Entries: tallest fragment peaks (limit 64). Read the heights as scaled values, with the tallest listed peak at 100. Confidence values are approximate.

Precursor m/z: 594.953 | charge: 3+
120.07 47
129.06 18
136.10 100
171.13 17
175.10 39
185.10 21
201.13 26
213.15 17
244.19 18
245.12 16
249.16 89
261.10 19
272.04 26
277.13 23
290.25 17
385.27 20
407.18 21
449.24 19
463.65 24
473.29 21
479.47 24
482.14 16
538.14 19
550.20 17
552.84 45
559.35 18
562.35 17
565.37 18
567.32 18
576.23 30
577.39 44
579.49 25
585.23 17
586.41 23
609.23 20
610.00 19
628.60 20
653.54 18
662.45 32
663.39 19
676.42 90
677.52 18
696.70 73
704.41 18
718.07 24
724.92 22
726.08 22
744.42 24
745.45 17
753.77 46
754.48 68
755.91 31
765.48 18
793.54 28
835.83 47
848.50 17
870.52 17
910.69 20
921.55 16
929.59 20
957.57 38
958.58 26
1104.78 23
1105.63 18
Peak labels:
* 175.10 = y1
* 579.49 = y4
* 676.42 = y5
* 870.52 = y7
* 957.57 = y8
* 1104.78 = y9
* 552.84 = y9^2
* 696.70 = y12^2
* 753.77 = y13^2
* 835.83 = y14^2
* 277.13 = b2
* 562.35 = y4-NH3
* 249.16 = a2
* 479.47 = y8^2 or b4
* 120.07 = immonium F
* 136.10 = immonium Y
* 677.52 = y5+i
* 958.58 = y8+i
* 1105.63 = y9+i
Leading candidate: LYDSSLFSGHPQFER
Confidence: 99%
Mods: none
Formula: C81H115N21O25
Calculated monoisotopic mass: 1781.8373 Da
Bonds covered: 9 of 14
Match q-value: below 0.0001
Protein: Signal peptidase I protein (TGME49_268910, A0A125YN64)
Protein's organism: Toxoplasma gondii

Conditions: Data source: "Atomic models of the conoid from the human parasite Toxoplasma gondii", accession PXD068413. organism=Toxoplasma gondii. Peptides were produced with trypsin as the protease. The instrument in this experiment was Orbitrap Eclipse. MS2 resolution: low (0.5 m/z tolerance).